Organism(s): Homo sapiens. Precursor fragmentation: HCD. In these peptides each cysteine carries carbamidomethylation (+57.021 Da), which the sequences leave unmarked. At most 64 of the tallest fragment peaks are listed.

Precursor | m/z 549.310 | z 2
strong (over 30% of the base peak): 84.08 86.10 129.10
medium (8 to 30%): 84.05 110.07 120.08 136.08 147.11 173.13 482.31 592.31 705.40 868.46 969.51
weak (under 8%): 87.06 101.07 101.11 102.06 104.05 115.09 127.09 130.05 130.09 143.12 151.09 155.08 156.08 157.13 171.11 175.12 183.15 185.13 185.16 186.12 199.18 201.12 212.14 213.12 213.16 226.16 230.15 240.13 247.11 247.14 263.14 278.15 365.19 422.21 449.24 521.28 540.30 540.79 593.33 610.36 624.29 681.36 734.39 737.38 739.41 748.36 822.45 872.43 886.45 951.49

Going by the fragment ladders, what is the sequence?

The precursor has m/z 549.310 and charge 2+, which gives a neutral mass of 1096.605 Da.

y ladder, starting at 19.018 for water plus a proton, read from the C-terminus:
y1 147.11: +128.09 = K
y2 278.15: +131.04 = M
y3 365.19: +87.04 = S
y4 422.21: +57.02 = G
y5 521.28: +99.07 = V
y6 592.31: +71.03 = A
y7 705.40: +113.09 = L/I
y8 868.46: +163.06 = Y
y9 969.51: +101.05 = T
Difference between MH+ and the last y ion: 128.10 = K

b ions: N-terminus first, starting mass one proton (1.007):
b2 230.15: +229.14 = maybe K + T; order not shown
b ion 951.49: +721.34 = a stretch that the mass alone does not identify
From the final b ion to the full peptide (MH+, water subtracted): 128.11 = K

The spectrum matches KTYLAVGSMK, whose calculated mass is 1096.595 Da. The mass differences alone cannot distinguish L from I.

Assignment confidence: fairly high, 90%
Fragment annotation:
| m/z | ion |
|---|---|
| 129.10 | y1-18 |
| 84.08 | imm. K-17 |
| 86.10 | imm. L/I |
| 868.46 | y8 |
| 969.51 | y9 |
| 147.11 | y1 |
| 592.31 | y6 |
| 136.08 | imm. Y |
| 705.40 | y7 |
| 130.09 | y1-17 |
| 540.79 | parent-17(2+) |
| 540.30 | parent-18(2+) |
| 422.21 | y4 |
| 521.28 | y5 |
| 101.11 | a1 |
| 104.05 | imm. M |
| 230.15 | b2 |
| 213.12 | b2-17 |
| 278.15 | y2 |
| 212.14 | b2-18 |
| 951.49 | b9 |
| 449.24 | int(TYLA) |
| 365.19 | y3 |